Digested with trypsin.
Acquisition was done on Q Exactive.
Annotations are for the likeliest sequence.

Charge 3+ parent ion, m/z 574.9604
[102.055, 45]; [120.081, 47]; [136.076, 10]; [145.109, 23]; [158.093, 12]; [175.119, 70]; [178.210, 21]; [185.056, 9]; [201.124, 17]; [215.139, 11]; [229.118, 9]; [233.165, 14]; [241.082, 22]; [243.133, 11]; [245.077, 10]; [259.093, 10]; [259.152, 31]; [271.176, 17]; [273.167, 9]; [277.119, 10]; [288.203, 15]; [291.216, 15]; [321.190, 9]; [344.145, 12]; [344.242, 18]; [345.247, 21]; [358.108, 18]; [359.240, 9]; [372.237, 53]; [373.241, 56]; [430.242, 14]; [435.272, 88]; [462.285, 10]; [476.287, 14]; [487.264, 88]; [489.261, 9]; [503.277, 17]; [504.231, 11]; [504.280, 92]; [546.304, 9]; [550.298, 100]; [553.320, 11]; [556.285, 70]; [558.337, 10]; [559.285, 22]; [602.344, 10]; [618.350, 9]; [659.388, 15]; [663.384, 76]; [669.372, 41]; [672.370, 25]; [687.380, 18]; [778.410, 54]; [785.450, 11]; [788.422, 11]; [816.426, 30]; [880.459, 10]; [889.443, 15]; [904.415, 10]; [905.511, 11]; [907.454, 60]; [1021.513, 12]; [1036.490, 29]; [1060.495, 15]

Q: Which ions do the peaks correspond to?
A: 175.119 -> y1 +R, 288.203 -> y2 +L, 435.272 -> y3 +F, 550.298 -> y4 +D, 663.384 -> y5 +L, 778.410 -> y6 +D, 907.454 -> y7 +E, 1036.490 -> y8 +E, 259.152 -> b1 +[iTRAQ4plex]-N, 372.237 -> b2 +L, 487.264 -> b3 +D, 687.380 -> b5 +SL, 816.426 -> b6 +E, 1060.495 -> b8 +ED, 158.093 -> y1-NH3, 271.176 -> y2-NH3, 889.443 -> y7-H2O, 556.285 -> b4-H2O, 669.372 -> b5-H2O, 344.242 -> a2, 659.388 -> a5, 201.124 -> int(SL), 215.139 -> int(LE-CO), 229.118 -> int(LD), 241.082 -> int(EE-H2O), 243.133 -> int(LE), 245.077 -> int(ED), 259.093 -> int(EE), 344.145 -> int(DLD), 102.055 -> imm E, 120.081 -> imm F, 145.109 -> intact tag

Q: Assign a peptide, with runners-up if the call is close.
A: {"[iTRAQ4plex]-NLDSLEEDLDFLR": 0.99}